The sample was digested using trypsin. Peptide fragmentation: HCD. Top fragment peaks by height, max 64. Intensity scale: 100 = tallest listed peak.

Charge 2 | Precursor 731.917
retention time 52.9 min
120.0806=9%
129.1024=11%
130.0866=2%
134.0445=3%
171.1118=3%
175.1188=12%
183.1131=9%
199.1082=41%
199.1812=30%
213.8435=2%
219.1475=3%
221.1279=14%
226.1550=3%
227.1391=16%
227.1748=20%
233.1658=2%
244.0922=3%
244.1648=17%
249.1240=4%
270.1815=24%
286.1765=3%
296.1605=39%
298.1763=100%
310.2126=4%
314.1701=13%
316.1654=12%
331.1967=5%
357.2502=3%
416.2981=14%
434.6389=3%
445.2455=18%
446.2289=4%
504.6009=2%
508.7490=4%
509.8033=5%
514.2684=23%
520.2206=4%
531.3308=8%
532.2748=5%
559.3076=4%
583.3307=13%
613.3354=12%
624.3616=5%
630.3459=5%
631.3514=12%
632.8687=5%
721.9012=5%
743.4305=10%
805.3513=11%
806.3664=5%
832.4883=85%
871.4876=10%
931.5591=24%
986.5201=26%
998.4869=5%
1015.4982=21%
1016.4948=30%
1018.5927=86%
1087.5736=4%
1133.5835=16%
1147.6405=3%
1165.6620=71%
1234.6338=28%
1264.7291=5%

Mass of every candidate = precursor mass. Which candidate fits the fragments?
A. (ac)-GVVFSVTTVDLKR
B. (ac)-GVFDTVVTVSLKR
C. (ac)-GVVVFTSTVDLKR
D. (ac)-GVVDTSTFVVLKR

Option A, (ac)-GVVFSVTTVDLKR.

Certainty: 99%
Peak identities: b3 (298.18), y9 (1018.59), y7 (832.49), y10 (1165.66), b2 (199.11), y8 (931.56), a3 (270.18), b5-H2O (514.27), b4 (445.25), y3 (416.30), y10^2 (583.33), y1 (175.12), b6 (631.35), b6-H2O (613.34), imm(F) (120.08), y4 (531.33), y11^2 (632.87), y9^2 (509.80), b5 (532.27), y11-NH3^2 (624.36), y11 (1264.73), y10-H2O (1147.64), a2 (171.11)